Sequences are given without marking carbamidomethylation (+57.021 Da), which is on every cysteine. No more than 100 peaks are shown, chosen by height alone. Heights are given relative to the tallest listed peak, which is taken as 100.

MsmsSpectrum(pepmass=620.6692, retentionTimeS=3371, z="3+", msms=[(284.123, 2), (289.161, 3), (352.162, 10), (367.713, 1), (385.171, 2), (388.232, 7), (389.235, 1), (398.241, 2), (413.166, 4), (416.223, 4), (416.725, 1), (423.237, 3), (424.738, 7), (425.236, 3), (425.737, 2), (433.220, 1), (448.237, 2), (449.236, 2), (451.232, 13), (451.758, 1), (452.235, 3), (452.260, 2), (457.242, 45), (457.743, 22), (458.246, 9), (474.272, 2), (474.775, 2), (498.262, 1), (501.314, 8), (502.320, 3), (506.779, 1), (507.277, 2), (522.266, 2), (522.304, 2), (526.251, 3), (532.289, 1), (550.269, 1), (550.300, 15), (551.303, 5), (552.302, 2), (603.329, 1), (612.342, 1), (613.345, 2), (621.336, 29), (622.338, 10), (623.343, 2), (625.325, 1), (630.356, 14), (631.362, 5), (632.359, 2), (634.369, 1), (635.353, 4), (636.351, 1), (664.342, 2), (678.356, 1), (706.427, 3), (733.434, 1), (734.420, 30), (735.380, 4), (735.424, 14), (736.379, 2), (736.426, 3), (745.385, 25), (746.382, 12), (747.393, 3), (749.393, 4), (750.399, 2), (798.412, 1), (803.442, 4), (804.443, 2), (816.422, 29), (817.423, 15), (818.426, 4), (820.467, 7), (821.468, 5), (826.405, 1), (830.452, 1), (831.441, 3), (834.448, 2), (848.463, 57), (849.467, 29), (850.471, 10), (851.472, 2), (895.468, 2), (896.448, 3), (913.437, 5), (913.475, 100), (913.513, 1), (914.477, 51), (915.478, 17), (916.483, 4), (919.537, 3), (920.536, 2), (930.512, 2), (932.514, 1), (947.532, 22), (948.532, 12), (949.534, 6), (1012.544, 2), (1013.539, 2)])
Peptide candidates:
  VDHVVALNVPADEIVNR (prob. 0.99)
PTMs: none
Molecular formula: C81H134N24O26
Precursor mass error: -2.3 ppm
Cleavages seen: 12 of 16
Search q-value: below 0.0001
Measured neutral mass: 1858.986 Da
Fragment ions:
int PAD: 284.123
y2: 289.161
b3: 352.162
b7(2+): 367.713
y3: 388.232
y3 M+1: 389.235
int VALN: 398.241
int PADE: 413.166
b8-NH3(2+): 416.223
b8-NH3(2+) M+1: 416.725
a4: 423.237
b8(2+): 424.738
b8(2+) M+1: 425.236
b8(2+) M+2: 425.737
b4-H2O: 433.220
y8-H2O(2+): 448.237
b4: 451.232
b4 M+1: 452.235
y8(2+): 457.242
y8(2+) M+1: 457.743
y8(2+) M+2: 458.246
b9(2+): 474.272
b9(2+) M+1: 474.775
y9-NH3(2+): 498.262
y4: 501.314
y4 M+1: 502.320
y9(2+): 506.779
y9(2+) M+1: 507.277
a5: 522.304
int PADEI: 526.251
b5-H2O: 532.289
b5: 550.300
b5 M+1: 551.303
b5 M+2: 552.302
b6-H2O: 603.329
y5-H2O: 612.342
y5: 630.356
y5 M+1: 631.362
y5 M+2: 632.359
a7: 706.427
b7: 734.420
b7 M+1: 735.424
b7 M+2: 736.426
y6: 745.385
y6 M+1: 746.382
y6 M+2: 747.393
y7-H2O: 798.412
y7: 816.422
y7 M+1: 817.423
y7 M+2: 818.426
a8: 820.467
a8 M+1: 821.468
b8-H2O: 830.452
b8-NH3: 831.441
b16-H2O(2+): 834.448
b8: 848.463
b8 M+1: 849.467
b8 M+2: 850.471
b8 M+3: 851.472
y8-H2O: 895.468
y8-NH3: 896.448
y8: 913.475
y8 M+1: 914.477
y8 M+2: 915.478
y8 M+3: 916.483
a9: 919.537
a9 M+1: 920.536
b9-NH3: 930.512
b9: 947.532
b9 M+1: 948.532
b9 M+2: 949.534
y9: 1012.544
y9 M+1: 1013.539

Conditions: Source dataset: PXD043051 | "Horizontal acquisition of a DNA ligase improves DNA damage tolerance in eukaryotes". Organism: Adineta vaga. Conditions of this sample: material: whole animal soluble protein extract. Digestion enzyme: trypsin. The instrument in this experiment was timsTOF Pro.